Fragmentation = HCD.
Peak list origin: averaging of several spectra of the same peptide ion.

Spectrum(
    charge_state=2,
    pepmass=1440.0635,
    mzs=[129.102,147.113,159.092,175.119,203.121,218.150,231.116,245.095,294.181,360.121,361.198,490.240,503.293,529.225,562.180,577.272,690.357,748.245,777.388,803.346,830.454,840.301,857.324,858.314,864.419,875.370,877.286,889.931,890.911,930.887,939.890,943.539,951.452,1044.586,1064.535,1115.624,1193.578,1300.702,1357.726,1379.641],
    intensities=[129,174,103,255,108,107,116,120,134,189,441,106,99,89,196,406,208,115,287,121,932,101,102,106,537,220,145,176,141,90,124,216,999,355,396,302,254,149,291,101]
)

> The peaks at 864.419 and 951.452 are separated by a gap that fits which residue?
The peaks are 87.033 apart, matching serine (S) with residue mass 87.032.

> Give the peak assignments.
951.452 = y8 | 864.419 = y7 | 361.198 = y2 | 577.272 = y4 | 1064.535 = y9 | 777.388 = y6 | 175.119 = y1 | 1193.578 = y10 | 690.357 = y5 | 490.240 = y3 | 858.314 = b9-NH3 | 159.092 = immonium W | 857.324 = b9-H2O | 1379.641 = y12 | 529.225 = b5

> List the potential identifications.
LADNDSDGSPMDS[+79.9663]DGEELSSSISEWR - 85% / LADNDSDGS[+79.9663]PMDSDGEELSSSISEWR - 10%
The fragments leave the site open.

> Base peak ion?
m/z 951.452 is due to y8, that is, the last 8 residues (SSSISEWR), charge 1+.

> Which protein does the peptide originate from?
Protein HemX (hemX, P09127), residues 218 to 243.

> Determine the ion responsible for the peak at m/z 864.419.
The ion y7 gives the peak at m/z 864.419; it corresponds to the last 7 residues (SSISEWR), charge 1+.

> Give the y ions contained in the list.
y1, y2, y3, y4, y5, y6, y7, y8, y9, y10 and y12.